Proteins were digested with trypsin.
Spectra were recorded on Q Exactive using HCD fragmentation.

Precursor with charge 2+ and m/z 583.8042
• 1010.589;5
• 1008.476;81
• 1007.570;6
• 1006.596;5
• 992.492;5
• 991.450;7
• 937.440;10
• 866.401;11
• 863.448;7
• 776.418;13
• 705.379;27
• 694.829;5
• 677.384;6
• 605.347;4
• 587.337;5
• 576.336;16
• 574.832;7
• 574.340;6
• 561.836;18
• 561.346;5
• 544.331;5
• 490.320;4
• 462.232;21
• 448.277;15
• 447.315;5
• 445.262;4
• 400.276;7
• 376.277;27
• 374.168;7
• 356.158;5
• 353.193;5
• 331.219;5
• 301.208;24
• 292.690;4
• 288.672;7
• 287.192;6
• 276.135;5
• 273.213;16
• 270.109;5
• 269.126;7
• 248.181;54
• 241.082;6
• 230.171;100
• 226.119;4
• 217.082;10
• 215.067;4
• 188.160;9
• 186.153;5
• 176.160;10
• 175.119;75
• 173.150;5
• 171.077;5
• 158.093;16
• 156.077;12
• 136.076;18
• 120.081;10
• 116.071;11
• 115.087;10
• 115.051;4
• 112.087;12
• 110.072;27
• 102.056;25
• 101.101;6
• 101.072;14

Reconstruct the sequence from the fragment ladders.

Neutral mass 1165.594 Da (precursor m/z 583.8042, 2+).

y-ion ladder, read starting at the C-terminus, from H2O plus a proton (19.018):
y1 175.119: +156.101 = R
y 462.232: +287.113 = possibly T + W
y 866.401: +404.169 = a gap of unknown composition
From the last y ion to the whole peptide (MH+): 300.20 = A with the terminal +229.16

b ladder, starting at 1.007 for a proton, read from the N-terminus:
b1 301.208: +300.201 = A with the terminal +229.16
b2 448.277: +147.069 = F
b3 576.336: +128.059 = Q
b4 705.379: +129.043 = E
b5 776.418: +71.039 = A
b6 863.448: +87.030 = S
b7 992.492: +129.044 = E
Delta (MH+ - H2O - last b): 156.10 = R

The match is the peptide [TMT6plex]-AFQEASER. Its calculated mass is 1165.593 Da.

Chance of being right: 0.99
Peak assignments: [(230.171, "intact tag"), (175.119, "y1"), (705.379, "b4"), (102.056, "immonium E"), (301.208, "b1"), (462.232, "y4"), (273.213, "a1"), (158.093, "y1-17"), (576.336, "b3"), (448.277, "b2"), (101.072, "immonium Q"), (776.418, "b5"), (112.087, "immonium R-17"), (866.401, "y7"), (120.081, "immonium F"), (863.448, "b6"), (374.168, "y3-17"), (677.384, "a4"), (992.492, "b7")]